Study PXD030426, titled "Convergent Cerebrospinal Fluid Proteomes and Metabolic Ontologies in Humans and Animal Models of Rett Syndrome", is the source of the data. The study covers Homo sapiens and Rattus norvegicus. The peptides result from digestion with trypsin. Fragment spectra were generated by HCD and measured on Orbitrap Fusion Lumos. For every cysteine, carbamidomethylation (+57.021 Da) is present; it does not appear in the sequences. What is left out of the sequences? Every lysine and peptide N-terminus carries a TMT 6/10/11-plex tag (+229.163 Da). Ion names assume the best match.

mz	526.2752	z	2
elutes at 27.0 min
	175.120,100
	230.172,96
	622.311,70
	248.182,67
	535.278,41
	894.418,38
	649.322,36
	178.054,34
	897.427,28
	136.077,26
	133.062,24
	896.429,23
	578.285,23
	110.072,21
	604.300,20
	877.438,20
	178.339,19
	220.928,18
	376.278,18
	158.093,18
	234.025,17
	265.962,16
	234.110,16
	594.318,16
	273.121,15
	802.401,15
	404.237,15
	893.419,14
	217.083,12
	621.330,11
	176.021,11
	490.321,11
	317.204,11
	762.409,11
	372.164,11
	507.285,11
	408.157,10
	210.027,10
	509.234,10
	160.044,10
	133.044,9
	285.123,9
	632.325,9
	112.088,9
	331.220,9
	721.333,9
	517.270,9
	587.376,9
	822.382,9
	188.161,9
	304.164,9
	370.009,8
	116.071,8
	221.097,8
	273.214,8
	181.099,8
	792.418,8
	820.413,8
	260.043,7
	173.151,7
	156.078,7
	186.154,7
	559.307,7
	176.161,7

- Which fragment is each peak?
  175.12 -> y_1 +R; 721.33 -> y_6; 331.22 -> b_1 +T; 578.29 -> b_3 +CS; 649.32 -> b_4 +A; 762.41 -> b_5 +L; 877.44 -> b_6 +D; 158.09 -> y_1-NH3; 273.12 -> y_2-NH3; 621.33 -> a_4; 517.27 -> p-H2O++; 112.09 -> imm(R-NH3); 133.04 -> imm(C(cam)); 230.17 -> cleaved tag

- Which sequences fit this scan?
  TCSALDR (confident)

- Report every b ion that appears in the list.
  b1, b3, b4, b5 and b6.

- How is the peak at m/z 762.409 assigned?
  Assignment for m/z 762.409: b_5, i.e. the first 5 residues (TCSAL), charge 1+.

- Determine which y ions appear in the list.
  y1 and y6.

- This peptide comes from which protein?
  Matrilin-3 (MATN3, O15232, Homo sapiens), residues 303 to 309.